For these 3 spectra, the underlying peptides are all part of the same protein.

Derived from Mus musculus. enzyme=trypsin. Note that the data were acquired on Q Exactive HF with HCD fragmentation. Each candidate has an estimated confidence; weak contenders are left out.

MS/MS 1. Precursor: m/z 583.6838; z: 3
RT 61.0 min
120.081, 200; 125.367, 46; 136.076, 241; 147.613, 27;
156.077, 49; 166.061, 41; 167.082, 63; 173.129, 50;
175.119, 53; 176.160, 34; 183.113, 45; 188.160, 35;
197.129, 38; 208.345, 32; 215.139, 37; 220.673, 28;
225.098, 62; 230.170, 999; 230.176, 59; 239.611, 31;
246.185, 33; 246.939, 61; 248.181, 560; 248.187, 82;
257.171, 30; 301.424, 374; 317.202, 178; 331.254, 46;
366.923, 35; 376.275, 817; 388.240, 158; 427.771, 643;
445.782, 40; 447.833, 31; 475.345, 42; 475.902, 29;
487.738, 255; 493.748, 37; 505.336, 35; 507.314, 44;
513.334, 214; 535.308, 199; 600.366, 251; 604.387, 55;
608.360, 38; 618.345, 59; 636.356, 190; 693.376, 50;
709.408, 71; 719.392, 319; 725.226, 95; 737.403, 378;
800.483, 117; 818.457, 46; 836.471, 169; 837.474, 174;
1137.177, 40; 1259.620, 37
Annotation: 376.275 is y1 +K(+229.16) | 513.334 is y2 +H | 257.171 is y2^2 | 600.366 is y3 +S | 800.483 is y5 +TV | 317.202 is b1 +(+229.16)-S | 388.240 is b2 +A | 535.308 is b3 +F | 636.356 is b4 +T | 737.403 is b5 +T | 836.471 is b6 +V | 618.345 is b4-H2O | 719.392 is b5-H2O | 818.457 is b6-H2O | 507.314 is a3 | 608.360 is a4 | 709.408 is a5 | 197.129 is internal-LT-H2O | 215.139 is internal-LT | 225.098 is internal-SH | 120.081 is imm. F | 230.170 is intact tag | 837.474 is b6 iso1
Candidates:
1) (+229.16)-SAFTTVLTVSHK(+229.16) (confidence 99%)

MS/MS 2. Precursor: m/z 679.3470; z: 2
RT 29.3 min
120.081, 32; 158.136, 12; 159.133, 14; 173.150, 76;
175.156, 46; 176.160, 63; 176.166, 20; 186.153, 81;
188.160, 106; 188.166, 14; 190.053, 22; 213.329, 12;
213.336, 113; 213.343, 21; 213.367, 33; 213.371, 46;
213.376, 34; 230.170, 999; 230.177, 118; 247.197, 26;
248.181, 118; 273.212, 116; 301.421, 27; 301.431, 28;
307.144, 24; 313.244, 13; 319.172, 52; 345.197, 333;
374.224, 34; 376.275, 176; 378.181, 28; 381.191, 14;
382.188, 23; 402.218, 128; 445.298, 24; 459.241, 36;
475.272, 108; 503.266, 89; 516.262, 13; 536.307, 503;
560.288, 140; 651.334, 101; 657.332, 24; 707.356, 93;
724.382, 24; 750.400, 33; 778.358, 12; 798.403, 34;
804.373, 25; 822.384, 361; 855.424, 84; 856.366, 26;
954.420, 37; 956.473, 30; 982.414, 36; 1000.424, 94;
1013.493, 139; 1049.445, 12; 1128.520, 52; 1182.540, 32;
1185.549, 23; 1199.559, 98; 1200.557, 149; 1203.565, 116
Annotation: 376.275 is y1 +K(+229.16) | 536.307 is y2 +C(+57.02) | 651.334 is y3 +D | 798.403 is y4 +F | 855.424 is y5 +G | 956.473 is y6 +T | 1013.493 is y7 +G | 345.197 is b1 +(+229.16)-D | 402.218 is b2 +G | 503.266 is b3 +T | 560.288 is b4 +G | 707.356 is b5 +F | 822.384 is b6 +D | 982.414 is b7 +C(+57.02) | 804.373 is b6-H2O | 374.224 is a2 | 475.272 is a3 | 954.420 is a7 | 120.081 is imm. F | 230.170 is intact tag
Candidates:
1) (+229.16)-DGTGFDC(+57.02)K(+229.16) (confidence 99%)

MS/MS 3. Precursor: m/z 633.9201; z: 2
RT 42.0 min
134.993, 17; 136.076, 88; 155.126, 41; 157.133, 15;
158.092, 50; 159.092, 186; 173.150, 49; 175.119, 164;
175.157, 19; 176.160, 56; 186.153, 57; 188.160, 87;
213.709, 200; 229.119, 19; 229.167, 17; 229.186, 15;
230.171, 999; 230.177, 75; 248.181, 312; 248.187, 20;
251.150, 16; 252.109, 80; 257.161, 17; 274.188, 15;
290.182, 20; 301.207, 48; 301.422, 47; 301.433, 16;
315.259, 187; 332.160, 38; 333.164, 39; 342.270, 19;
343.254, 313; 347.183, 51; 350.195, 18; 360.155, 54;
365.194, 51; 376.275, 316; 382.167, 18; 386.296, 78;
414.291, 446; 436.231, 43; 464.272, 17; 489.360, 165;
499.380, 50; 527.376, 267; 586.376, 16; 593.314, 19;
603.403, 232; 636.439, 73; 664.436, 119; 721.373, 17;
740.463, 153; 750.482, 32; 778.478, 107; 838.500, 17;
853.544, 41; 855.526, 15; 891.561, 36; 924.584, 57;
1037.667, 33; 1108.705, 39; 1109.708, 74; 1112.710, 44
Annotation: 376.275 is y1 +K(+229.16) | 489.360 is y2 +I | 603.403 is y3 +N | 740.463 is y4 +H | 853.544 is y5 +L | 924.584 is y6 +A | 343.254 is b1 +(+229.16)-L | 414.291 is b2 +A | 527.376 is b3 +L | 664.436 is b4 +H | 778.478 is b5 +N | 891.561 is b6 +I | 586.376 is y3-NH3 | 315.259 is a1 | 386.296 is a2 | 499.380 is a3 | 636.439 is a4 | 750.482 is a5 | 251.150 is internal-LH | 252.109 is internal-HN | 365.194 is internal-LHN | 436.231 is internal-ALHN | 230.171 is intact tag
Candidates:
1) (+229.16)-LALHNIK(+229.16) (confidence 99%)

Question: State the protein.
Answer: DmX-like protein 2 (Dmxl2, Q8BPN8).